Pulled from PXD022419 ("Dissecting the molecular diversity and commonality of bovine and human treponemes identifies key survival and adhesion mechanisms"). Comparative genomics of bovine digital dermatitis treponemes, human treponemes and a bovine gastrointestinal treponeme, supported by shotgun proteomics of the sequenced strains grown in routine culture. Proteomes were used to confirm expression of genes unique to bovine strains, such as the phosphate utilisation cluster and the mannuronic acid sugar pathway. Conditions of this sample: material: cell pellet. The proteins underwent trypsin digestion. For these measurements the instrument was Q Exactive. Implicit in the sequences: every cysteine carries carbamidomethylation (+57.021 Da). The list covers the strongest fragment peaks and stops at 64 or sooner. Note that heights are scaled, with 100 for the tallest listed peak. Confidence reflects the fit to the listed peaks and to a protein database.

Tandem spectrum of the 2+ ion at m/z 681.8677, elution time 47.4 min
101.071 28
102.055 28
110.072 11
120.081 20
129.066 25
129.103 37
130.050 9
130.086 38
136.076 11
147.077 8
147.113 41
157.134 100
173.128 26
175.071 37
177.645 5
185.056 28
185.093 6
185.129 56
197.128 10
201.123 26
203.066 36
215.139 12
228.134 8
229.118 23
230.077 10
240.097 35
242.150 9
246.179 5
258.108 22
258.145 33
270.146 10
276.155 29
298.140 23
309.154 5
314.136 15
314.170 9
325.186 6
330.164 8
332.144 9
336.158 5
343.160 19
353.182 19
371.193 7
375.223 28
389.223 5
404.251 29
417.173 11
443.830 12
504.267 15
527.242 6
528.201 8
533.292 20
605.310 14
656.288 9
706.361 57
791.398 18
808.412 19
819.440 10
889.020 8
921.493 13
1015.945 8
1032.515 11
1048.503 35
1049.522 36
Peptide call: ALEQIQFEGTVK (prob. 99%)
Calculated mass: 1361.7191 Da | Mass error: +1.3 ppm | Intensity explained: 41% | Bond coverage: 8 of 11 | From protein: ABC transporter, substrate-binding protein, family 3 (FUT82_08310, A0A0B7H159) | Position in protein: 245-256 | Precursor neutral mass: 1361.721 Da | Order taken from the database: A1-L2, Q6-F7, G9-T10
Peaks accounted for: [(101.071, "imm(Q)"), (102.055, "imm(E)"), (120.081, "imm(F)"), (129.103, "y1-H2O"), (130.086, "y1-NH3"), (147.113, "y1"), (157.134, "a2"), (185.129, "b2"), (246.179, "y2"), (258.145, "internal-GTV"), (314.170, "b3"), (353.182, "internal-LEQ-H2O"), (371.193, "internal-LEQ"), (404.251, "y4"), (533.292, "y5"), (791.398, "y7-NH3"), (808.412, "y7"), (921.493, "y8")]
Further peaks fit a co-eluting peptide: DSIDNLTTEVEK (2+), giving b2 203.066, y2 276.155, y3 375.223, y4 504.267, y5 605.310, y6 706.361, y7 819.440